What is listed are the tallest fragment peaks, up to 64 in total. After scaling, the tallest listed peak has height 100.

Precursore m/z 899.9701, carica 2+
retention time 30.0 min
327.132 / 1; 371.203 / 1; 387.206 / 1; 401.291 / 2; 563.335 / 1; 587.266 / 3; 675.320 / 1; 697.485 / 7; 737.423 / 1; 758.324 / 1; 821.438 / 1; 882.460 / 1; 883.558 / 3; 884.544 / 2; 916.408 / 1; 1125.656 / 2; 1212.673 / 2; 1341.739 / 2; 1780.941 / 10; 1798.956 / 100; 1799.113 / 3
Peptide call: SAGELESGNAGEPAKLIR (90%)
Modified residues: none
Chemical formula: C75H127N23O28
Bond coverage: 6 of 17
Measured neutral mass: 1797.926 Da
Ion assignments: b(4)-H2O = 327.132; y(3) = 401.291; y(11)²⁺ = 563.335; b(6) = 587.266; y(6) = 697.485; y(8) = 883.558; b(10) = 916.408; y(11) = 1125.656; y(12) = 1212.673; y(13) = 1341.739; parent = 1798.956

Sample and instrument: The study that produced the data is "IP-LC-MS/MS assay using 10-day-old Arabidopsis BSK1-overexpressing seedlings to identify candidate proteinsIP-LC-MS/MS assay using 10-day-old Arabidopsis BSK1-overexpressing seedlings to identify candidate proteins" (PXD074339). The specimen is from Arabidopsis thaliana. Seedling proteins extracted in sucrose/Tris buffer, anti-GFP magnetic bead immunoprecipitation, DTT reduction, iodoacetamide alkylation, trypsin digestion; Easy-nLC 1200 coupled to timsTOF Pro LC-MS/MS. Conditions of this sample: material: seedlings; time: 10 days; extract: anti-GFP immunoprecipitation. Proteins were cut into peptides with trypsin. Instrument: timsTOF Pro (fragmentation by CID).